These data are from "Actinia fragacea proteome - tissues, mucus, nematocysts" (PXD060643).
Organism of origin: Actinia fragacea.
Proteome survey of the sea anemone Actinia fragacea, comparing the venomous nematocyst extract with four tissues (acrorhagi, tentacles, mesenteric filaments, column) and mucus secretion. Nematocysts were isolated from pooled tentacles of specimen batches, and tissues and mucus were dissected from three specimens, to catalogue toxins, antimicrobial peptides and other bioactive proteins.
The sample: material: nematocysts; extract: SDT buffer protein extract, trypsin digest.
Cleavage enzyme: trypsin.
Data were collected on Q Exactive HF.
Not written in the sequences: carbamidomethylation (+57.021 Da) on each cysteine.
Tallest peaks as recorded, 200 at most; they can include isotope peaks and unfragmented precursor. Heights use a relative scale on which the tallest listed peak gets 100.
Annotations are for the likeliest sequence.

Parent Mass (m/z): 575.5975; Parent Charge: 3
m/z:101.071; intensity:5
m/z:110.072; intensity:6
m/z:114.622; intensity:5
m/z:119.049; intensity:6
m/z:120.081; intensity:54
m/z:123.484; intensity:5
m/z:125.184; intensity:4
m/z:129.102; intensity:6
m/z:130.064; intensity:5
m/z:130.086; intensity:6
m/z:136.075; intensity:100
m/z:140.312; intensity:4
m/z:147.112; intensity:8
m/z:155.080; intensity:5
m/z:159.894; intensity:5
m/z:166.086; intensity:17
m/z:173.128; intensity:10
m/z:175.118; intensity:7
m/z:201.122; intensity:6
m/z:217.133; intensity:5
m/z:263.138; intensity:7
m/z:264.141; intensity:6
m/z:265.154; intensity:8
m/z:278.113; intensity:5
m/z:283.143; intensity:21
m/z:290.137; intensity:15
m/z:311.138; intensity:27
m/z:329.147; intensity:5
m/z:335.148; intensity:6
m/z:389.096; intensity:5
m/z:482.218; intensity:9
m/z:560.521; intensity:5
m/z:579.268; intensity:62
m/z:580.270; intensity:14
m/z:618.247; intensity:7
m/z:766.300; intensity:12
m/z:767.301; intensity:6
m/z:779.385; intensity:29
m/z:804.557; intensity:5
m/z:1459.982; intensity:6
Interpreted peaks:
a1: 101.071
F immonium: 120.081
Y immonium: 136.075
internal SL-CO: 173.128
y1: 175.118
internal SL: 201.122
internal YN: 278.113
internal FY-CO: 283.143
y4^2: 290.137
internal FY: 311.138
y2: 335.148
y3: 482.218
y4: 579.268
y4+i: 580.270
b5-H2O: 618.247
b6-NH3: 766.300
b6-NH3+i: 767.301
y6: 779.385
Peptide: QETYNFYSLPFCR (90%)
Modified residues: only the fixed ones
Molecular formula: C79H109N19O23S
Monoisotopic mass: 1723.7664 Da
Precursor error: +2.4 ppm
Cleavages seen: 5 of 12
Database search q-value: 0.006
Source protein: Transmembrane 9 superfamily member (LOC116290638, A0A6P8HLT7)
Location: 49-61
Neutral mass: 1723.771 Da
Residues whose order the peaks leave open: Q1-Y7, S8-L9